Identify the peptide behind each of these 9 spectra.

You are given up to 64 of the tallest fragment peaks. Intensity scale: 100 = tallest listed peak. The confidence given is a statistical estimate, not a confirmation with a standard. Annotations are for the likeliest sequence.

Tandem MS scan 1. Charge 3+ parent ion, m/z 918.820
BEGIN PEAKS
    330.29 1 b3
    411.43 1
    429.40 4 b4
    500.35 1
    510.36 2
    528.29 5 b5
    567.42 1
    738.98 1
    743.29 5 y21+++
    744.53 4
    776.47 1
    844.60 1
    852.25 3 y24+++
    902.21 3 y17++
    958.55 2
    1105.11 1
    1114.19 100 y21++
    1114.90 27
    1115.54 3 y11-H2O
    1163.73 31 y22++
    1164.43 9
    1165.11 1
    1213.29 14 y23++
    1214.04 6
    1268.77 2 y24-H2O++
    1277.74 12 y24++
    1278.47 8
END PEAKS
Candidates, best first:
1) SLEVVPDVIDSLPKEPAEVSYPSGVK (prob. 0.90)
Formula: C124H200N28O42
Precursor neutral mass: 2753.438 Da

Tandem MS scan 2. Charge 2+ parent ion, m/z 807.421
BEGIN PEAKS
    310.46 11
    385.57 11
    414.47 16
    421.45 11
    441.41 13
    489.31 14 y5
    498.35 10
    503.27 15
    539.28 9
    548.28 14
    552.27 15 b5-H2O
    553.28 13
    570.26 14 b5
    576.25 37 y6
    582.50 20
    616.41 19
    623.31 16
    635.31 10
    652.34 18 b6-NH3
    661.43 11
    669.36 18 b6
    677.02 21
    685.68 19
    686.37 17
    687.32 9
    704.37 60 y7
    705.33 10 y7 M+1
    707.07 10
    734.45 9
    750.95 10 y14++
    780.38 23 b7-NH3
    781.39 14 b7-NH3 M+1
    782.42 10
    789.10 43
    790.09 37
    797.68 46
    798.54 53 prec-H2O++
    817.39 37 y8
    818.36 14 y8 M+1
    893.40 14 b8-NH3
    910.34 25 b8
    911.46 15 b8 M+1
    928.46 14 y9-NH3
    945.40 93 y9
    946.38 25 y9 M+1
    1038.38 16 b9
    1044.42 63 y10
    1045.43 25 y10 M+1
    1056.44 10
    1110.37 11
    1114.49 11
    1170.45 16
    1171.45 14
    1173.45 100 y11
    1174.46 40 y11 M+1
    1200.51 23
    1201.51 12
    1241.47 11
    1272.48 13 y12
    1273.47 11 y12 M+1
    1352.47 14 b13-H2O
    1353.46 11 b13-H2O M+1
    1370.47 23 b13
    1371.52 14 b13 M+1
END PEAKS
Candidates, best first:
1) INNVEVQIQSSSAPK (prob. 0.90)
Formula: C68H116N20O25
Protein match: Tyrosinase copper-binding domain-containing protein (BEMITA_LOCUS10311, A0A9P0AI23)
Taxon: Bemisia tabaci
Precursor neutral mass: 1612.827 Da

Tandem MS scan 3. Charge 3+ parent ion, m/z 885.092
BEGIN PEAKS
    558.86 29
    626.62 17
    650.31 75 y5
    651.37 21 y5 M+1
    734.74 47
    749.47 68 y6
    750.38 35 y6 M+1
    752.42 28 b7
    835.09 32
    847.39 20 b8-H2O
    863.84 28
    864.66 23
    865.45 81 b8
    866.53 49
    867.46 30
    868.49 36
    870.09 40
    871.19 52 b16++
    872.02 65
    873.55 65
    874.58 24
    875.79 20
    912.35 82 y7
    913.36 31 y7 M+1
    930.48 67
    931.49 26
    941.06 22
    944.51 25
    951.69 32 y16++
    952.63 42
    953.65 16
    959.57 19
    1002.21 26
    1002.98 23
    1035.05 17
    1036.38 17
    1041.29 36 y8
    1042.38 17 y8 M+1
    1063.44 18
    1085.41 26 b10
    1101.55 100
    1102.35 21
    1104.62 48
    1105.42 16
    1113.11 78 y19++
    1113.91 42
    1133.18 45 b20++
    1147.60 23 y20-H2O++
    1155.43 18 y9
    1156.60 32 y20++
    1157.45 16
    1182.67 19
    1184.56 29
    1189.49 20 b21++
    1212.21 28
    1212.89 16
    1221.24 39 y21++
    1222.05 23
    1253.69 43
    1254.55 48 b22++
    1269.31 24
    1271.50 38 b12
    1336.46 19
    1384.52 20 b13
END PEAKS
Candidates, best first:
1) VLESPPEIGYDALNNEYVNM[+15.9949]IEK (prob. 0.99)
Formula: C117H181N27O41S
Protein match: Heat shock protein 60 (BEMITA_LOCUS8461, A0A7S5HG04)
Taxon: Bemisia tabaci
Precursor neutral mass: 2652.254 Da

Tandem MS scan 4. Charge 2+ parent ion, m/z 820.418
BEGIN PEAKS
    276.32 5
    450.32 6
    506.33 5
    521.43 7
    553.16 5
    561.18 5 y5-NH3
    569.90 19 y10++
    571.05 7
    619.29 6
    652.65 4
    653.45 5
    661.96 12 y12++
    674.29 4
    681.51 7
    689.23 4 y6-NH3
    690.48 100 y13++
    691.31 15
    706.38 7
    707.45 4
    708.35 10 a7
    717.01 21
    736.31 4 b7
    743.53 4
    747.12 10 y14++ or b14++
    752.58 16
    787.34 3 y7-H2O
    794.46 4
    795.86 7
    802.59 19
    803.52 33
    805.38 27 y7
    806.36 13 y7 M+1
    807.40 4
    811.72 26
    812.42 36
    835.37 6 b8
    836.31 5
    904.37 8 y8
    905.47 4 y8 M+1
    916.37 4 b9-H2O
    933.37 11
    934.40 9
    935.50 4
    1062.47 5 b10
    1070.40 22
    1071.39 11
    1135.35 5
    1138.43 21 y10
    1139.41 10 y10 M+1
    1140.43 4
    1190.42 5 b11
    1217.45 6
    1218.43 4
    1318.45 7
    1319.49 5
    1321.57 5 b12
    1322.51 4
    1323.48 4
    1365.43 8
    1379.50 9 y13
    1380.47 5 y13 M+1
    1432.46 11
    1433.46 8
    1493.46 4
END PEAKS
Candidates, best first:
1) FIGPSPHVVQQMGDK (prob. 0.99)
Formula: C73H114N20O21S
Protein match: Pyruvate carboxylase (BEMITA_LOCUS11534, A0A7S5HG27)
Taxon: Bemisia tabaci
Precursor neutral mass: 1638.821 Da

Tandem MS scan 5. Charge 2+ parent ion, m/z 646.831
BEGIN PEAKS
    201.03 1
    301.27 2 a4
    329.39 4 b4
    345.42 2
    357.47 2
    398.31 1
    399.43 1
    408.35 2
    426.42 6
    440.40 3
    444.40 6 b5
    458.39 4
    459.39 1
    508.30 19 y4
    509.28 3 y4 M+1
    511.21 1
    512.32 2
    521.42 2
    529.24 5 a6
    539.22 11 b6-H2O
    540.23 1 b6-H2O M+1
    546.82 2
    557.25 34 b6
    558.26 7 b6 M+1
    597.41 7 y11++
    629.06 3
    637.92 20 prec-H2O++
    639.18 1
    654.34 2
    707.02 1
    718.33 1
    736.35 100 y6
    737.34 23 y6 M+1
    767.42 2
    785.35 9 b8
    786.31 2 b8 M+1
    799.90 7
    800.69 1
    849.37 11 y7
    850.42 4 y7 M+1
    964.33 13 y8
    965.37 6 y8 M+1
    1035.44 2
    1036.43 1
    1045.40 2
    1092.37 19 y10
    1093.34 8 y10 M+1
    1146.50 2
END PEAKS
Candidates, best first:
1) VTGADIPMPYTK (prob. 0.99)
Formula: C58H93N13O18S
Precursor neutral mass: 1291.647 Da

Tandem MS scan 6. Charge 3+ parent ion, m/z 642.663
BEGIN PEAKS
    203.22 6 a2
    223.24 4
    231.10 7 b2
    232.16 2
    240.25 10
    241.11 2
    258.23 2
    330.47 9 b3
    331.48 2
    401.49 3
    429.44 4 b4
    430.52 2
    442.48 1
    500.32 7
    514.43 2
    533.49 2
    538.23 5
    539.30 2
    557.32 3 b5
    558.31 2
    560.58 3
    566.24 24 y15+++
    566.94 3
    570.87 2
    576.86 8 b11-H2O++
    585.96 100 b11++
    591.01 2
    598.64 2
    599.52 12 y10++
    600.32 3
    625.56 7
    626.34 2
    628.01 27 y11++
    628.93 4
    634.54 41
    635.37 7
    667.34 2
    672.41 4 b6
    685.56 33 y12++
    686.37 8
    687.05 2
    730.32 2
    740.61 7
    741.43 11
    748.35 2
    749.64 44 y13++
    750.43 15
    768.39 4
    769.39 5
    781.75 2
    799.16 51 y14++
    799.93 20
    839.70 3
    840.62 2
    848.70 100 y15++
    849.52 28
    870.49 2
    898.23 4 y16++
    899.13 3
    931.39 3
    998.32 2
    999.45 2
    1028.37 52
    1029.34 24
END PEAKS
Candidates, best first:
1) MVVVQDGPSQENEKPLR (prob. 0.90)
Formula: C81H136N24O28S
Precursor neutral mass: 1924.967 Da

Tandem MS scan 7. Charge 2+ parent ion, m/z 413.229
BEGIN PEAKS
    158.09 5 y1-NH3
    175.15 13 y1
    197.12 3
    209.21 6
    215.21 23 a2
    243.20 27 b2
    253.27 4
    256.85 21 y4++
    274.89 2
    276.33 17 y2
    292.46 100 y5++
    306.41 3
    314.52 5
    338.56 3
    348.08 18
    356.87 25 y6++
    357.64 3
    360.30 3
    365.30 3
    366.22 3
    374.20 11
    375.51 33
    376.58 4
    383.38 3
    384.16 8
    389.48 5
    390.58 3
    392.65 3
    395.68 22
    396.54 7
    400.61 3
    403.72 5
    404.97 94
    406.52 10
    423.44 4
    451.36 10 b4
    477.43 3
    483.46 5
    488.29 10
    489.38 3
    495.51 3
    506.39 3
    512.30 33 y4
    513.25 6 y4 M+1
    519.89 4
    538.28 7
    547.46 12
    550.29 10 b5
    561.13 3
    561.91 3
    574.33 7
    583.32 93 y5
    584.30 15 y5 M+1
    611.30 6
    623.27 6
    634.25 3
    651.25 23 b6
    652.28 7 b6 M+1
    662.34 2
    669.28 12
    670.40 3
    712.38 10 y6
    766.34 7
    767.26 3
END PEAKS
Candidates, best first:
1) LEAHVTR (prob. 0.90)
Formula: C35H60N12O11
Precursor neutral mass: 824.443 Da

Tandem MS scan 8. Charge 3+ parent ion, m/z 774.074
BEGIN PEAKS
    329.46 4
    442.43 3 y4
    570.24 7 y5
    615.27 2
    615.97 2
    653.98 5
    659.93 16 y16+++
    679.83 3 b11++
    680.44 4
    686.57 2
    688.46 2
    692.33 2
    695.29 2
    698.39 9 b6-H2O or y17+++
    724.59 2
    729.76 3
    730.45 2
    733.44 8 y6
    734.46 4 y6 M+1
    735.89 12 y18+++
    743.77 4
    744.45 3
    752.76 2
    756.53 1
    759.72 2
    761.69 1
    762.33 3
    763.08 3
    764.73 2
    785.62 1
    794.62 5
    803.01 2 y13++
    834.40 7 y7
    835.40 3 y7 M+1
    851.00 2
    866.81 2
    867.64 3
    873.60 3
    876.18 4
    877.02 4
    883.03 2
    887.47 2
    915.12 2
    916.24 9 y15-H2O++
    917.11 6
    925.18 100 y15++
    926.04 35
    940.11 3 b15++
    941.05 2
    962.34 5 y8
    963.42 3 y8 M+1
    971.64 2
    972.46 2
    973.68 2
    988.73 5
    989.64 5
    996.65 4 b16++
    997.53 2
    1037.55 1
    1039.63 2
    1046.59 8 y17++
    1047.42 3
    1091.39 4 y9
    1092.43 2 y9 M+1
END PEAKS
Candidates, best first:
1) DLDKPFRFPIEQTYQIPGR (prob. 0.99)
Formula: C107H162N28O30
Protein match: Elongation factor Tu (BEMITA_LOCUS9145, A0A9P0F3I3)
Taxon: Bemisia tabaci
Precursor neutral mass: 2319.200 Da

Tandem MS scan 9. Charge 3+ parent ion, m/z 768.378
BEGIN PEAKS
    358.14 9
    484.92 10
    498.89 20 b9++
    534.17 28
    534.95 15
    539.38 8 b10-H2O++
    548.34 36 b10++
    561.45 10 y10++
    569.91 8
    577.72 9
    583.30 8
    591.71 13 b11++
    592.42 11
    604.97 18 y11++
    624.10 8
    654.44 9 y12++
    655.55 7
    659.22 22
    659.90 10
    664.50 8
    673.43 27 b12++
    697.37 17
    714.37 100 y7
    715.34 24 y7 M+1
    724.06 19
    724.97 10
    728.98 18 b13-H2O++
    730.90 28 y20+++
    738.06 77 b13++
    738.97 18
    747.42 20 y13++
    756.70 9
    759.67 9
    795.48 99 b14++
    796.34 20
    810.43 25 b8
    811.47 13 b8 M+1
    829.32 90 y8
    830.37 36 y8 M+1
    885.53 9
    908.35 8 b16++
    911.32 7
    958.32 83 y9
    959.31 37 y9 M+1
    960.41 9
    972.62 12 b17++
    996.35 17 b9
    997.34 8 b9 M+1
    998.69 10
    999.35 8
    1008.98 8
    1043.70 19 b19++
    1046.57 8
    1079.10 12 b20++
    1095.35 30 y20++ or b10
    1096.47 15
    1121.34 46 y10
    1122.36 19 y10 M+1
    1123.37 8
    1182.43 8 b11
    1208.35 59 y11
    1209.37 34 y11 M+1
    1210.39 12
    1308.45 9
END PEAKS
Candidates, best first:
1) LPGKEDGIWVSYEDPEQAAAK (prob. 0.99)
Formula: C103H155N25O35
Protein match: Imaginal disc growth factor (BEMITA_LOCUS10150, A0A8K1P8G4)
Taxon: Bemisia tabaci
Precursor neutral mass: 2302.112 Da

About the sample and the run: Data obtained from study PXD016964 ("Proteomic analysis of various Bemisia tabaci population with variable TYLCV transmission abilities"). Origin (species): Bemisia tabaci. Sample details: material: whole adult insects; medium: cotton seedlings. Peptides were produced with trypsin as the protease. The spectra were recorded on LTQ Orbitrap Velos. Low-resolution MS/MS; allow 0.5 m/z on fragment masses.